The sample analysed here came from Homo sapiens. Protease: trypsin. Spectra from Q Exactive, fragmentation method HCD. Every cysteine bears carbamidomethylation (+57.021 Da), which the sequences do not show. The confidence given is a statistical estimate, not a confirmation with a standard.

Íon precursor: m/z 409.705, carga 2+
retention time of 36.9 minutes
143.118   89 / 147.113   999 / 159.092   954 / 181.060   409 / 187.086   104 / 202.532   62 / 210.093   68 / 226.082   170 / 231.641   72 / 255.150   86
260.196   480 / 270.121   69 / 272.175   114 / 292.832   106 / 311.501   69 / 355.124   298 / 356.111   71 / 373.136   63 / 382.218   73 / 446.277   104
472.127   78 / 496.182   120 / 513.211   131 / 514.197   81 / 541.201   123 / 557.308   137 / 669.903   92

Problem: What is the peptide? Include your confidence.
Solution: GDEAWIK (0.85)

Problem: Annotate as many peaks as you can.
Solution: y1 (147.113), immonium W (159.092), y2 (260.196), b4-H2O (355.124), b4 (373.136), y3 (446.277), b5-H2O (541.201)

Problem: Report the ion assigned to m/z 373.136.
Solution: Peak m/z 373.136 -> b4: the first 4 residues (GDEA), charge 1+.

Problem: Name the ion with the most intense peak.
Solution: You are looking at y1 at m/z 147.113, which corresponds to the last residue (K), charge 1+.

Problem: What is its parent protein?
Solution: Titin (TTN, Q8WZ42), residues 21642 to 21648.